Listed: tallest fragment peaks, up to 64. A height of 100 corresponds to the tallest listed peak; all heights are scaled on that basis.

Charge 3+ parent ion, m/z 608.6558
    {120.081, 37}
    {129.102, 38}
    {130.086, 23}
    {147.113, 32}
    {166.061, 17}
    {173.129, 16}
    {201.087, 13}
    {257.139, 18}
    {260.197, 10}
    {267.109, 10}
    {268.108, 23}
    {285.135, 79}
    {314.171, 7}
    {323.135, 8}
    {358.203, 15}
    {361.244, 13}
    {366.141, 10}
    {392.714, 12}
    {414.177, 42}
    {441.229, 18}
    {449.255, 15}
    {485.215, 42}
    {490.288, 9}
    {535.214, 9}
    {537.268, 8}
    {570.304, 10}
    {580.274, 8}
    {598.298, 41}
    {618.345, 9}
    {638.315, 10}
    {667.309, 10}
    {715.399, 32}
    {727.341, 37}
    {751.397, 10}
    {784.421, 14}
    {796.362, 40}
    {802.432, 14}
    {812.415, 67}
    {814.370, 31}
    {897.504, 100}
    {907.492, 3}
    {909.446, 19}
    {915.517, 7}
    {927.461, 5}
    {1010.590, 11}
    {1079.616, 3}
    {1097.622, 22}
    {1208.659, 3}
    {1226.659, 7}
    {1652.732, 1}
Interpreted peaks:
| m/z | ion |
|---|---|
| 147.113 | y1 +K |
| 260.197 | y2 +L |
| 361.244 | y3 +T |
| 490.288 | y4 +E |
| 618.345 | y5 +Q |
| 715.399 | y6 +P |
| 358.203 | y6++ |
| 784.421 | y7 +S(-h2o) |
| 392.714 | y7++ |
| 897.504 | y8 +L |
| 449.255 | y8++ |
| 1010.590 | y9 +I |
| 1097.622 | y10 +S |
| 1226.659 | y11 +E |
| 285.135 | b2 +FH |
| 414.177 | b3 +E |
| 485.215 | b4 +A |
| 598.298 | b5 +L |
| 727.341 | b6 +E |
| 814.370 | b7 +S |
| 927.461 | b8 +I |
| 129.102 | y1-H2O |
| 130.086 | y1-NH3 |
| 1079.616 | y10-H2O |
| 1208.659 | y11-H2O |
| 796.362 | b7-H2O |
| 909.446 | b8-H2O |
| 257.139 | a2 |
| 570.304 | a5 |
| 201.087 | EA internal |
| 267.109 | HE internal |
| 314.171 | EAL internal |
| 120.081 | F immonium |
Best match: FHEALESILS(-h2o)PQETLK
Confidence: 90%
Alternatives: none
Modified residues: dehydration on S10; Molecular formula: C83H130N20O26; Calculated mass: 1822.9465 Da; Precursor error: -0.5 ppm; Intensity explained: 77%; Bonds covered: 14 of 15; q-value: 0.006; Source protein: Mitochondrial genome maintenance exonuclease 1 (MGME1, Q9BQP7); Organism: Homo sapiens; Residues whose order the peaks leave open: F1-H2

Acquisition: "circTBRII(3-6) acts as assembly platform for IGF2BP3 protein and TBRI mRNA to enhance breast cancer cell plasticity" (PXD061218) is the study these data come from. Origin (species): Homo sapiens. Sample details: strain: MDA-MB-231; material: cell lysate; extract: RNA pull-down with biotinylated antisense probe, on-bead tryptic digest. The digest was prepared with trypsin. Spectra were recorded on Orbitrap Exploris 480 using HCD fragmentation.